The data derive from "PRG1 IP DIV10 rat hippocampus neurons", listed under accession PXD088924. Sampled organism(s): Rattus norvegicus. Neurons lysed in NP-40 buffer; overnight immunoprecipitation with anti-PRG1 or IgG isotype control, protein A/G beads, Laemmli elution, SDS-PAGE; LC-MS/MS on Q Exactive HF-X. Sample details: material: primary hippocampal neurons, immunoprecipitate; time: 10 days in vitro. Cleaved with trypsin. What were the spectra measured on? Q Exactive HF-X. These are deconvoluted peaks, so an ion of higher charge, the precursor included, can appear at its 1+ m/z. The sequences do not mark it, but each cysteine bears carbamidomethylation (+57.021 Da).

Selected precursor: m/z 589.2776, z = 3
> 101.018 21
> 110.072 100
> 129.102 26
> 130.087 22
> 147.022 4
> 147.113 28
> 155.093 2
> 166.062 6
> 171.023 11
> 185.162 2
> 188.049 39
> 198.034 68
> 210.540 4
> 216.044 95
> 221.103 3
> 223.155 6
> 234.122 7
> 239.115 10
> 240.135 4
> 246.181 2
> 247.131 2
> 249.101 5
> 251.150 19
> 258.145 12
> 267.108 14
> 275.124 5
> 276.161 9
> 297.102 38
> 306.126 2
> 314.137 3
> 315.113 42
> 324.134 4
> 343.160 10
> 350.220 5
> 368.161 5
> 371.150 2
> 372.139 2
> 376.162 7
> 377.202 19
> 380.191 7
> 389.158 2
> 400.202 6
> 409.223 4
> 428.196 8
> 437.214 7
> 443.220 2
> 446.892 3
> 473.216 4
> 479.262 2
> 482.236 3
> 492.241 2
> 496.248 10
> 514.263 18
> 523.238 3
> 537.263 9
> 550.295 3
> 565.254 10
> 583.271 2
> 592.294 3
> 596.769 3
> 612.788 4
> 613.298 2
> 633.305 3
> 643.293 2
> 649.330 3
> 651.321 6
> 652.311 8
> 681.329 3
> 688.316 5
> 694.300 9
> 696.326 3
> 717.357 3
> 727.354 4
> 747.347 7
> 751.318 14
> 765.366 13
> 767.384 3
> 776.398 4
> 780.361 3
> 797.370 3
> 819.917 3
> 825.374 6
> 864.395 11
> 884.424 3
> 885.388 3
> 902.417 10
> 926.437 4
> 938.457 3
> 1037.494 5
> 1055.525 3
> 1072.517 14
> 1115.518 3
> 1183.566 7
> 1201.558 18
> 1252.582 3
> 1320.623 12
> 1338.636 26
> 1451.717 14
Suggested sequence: ARESGTGKEVGSDESEK [90%]
Modified residues: none; Precursor mass error: -0.9 ppm; Matched intensity: 15%; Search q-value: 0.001; Source protein: Rab11 family-interacting protein 1 (Rab11fip1, A0A0G2JYK2); Residues: 667-683; Protein's organism: Rattus norvegicus; Measured neutral mass: 1764.811 Da
Fragment matches: 147.113 y(1), 276.161 y(2), 492.241 y(4), 694.300 y(6), 751.318 y(7), 376.162 y(7)(2+), 633.305 y(12)(2+), 1072.517 b(11), 129.102 y(1)-H2O, 130.087 y(1)-NH3, 258.145 y(2)-H2O, 696.326 y(14)-H2O(2+), 1055.525 b(11)-NH3, 583.271 precursor-H2O(3+)